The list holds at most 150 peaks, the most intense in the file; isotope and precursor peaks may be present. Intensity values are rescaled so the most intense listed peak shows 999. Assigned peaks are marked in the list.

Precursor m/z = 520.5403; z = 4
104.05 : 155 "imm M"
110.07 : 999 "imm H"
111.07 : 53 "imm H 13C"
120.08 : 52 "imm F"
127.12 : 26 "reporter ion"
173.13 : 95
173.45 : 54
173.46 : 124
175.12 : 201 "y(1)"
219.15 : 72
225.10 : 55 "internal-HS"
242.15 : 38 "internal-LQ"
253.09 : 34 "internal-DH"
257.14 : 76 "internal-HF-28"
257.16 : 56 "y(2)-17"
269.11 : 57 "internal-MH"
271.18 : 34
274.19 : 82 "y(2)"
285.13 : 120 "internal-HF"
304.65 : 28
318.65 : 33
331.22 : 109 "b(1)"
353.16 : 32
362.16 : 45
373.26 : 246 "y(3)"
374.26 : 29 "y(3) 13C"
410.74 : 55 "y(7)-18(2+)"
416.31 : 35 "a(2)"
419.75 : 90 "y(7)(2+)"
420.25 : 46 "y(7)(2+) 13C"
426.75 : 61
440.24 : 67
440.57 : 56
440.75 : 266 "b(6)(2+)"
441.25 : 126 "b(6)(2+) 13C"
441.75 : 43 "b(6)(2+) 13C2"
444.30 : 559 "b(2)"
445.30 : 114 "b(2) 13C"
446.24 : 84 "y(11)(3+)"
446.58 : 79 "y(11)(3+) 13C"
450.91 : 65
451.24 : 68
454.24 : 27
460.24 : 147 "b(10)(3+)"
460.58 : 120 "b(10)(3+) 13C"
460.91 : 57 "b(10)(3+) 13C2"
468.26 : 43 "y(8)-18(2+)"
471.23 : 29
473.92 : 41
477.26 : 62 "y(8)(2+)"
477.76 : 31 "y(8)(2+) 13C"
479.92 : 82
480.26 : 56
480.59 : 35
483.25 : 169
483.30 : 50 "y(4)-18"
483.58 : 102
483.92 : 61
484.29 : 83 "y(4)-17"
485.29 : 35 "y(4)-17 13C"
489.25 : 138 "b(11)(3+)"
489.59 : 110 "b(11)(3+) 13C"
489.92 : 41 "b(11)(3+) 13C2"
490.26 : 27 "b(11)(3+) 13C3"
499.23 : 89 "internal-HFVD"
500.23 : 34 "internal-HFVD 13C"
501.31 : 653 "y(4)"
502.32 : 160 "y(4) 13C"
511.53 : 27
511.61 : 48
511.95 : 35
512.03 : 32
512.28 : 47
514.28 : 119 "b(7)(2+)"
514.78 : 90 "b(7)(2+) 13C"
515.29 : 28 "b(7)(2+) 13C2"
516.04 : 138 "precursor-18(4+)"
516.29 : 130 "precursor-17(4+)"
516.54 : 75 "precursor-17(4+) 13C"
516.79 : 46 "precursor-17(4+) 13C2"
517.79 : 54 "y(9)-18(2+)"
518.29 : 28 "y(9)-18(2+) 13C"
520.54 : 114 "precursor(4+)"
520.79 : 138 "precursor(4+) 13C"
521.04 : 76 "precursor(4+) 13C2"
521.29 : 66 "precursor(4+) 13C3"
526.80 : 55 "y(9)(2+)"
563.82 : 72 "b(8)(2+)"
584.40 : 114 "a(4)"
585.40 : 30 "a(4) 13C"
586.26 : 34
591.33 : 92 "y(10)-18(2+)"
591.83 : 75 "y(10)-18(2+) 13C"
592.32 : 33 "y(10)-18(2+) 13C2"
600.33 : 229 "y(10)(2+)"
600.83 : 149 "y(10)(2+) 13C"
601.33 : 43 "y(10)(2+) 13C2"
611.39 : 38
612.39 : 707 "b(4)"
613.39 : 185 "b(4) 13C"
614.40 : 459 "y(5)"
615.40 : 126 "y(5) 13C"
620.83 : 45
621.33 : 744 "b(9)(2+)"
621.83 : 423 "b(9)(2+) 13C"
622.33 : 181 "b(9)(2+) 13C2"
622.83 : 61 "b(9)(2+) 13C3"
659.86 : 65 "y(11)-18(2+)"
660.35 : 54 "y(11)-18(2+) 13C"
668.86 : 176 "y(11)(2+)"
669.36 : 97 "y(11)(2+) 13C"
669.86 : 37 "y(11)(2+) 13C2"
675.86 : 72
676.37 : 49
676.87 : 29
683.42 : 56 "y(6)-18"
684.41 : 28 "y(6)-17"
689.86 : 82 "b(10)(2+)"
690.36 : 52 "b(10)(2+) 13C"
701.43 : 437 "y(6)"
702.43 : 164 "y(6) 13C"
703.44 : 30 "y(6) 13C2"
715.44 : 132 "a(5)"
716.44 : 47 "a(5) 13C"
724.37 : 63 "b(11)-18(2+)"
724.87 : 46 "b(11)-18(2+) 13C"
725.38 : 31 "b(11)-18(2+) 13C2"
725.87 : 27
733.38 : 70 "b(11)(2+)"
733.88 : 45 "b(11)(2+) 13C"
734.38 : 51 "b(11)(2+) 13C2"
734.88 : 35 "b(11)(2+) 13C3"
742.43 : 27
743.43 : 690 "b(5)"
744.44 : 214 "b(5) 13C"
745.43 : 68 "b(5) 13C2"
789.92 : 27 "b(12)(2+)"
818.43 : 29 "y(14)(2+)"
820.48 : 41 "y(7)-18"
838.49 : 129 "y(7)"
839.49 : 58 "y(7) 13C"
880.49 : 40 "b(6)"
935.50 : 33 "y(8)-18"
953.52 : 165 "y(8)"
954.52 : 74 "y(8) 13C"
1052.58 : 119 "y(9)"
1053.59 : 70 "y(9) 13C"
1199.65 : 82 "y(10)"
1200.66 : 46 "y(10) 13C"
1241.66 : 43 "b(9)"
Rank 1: [TMT6plex]-TLPAMHFVDHSLQVVR
Estimated confidence: secure, 99%
Competing matches: n/a
Modifications: a TMT 6/10/11-plex tag on the N-terminus; Elemental formula: C91[13C]4H152N25[15N]O24S; Mass error: +1.1 ppm; Explained intensity: 88%; From protein: Zona pellucida-binding protein 2 (ZPBP2, Q6X784); Residues: 259-274; Organism: Homo sapiens; Measured neutral mass: 2078.132 Da; Order not fixed by the main ion series: P3-A4

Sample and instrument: The sample was obtained from Homo sapiens. Recorded for this sample: material: sperm from semen; clinical group: normal. The digest was prepared with trypsin. Acquisition details: instrument Orbitrap Fusion, fragmentation HCD.